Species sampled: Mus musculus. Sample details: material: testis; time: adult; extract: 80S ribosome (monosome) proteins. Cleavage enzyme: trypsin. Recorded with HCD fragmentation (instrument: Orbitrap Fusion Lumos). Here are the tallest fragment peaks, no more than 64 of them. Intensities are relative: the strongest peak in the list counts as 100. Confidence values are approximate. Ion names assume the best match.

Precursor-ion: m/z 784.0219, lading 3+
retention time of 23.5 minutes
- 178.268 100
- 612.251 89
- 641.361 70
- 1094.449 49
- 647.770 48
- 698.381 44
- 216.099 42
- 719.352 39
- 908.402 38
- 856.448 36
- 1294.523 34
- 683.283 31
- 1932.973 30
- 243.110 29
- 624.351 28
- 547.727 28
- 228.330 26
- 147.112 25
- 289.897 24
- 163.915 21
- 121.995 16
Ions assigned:
147.11,y1 +K
641.36,y5
698.38,y6 +G
856.45,y8 +AS
243.11,b2 +NQ
908.40,b9
1094.45,b11 +GE
547.73,b11 2+
612.25,b12 2+ +E
1294.52,b13 +A
647.77,b13 2+
683.28,b14 2+ +A
216.10,int(ASG)
Sequence: NQEAGHEAAGEEAAEASGPPEK(carb)K (0.35)
Precursor neutral mass: 2349.044 Da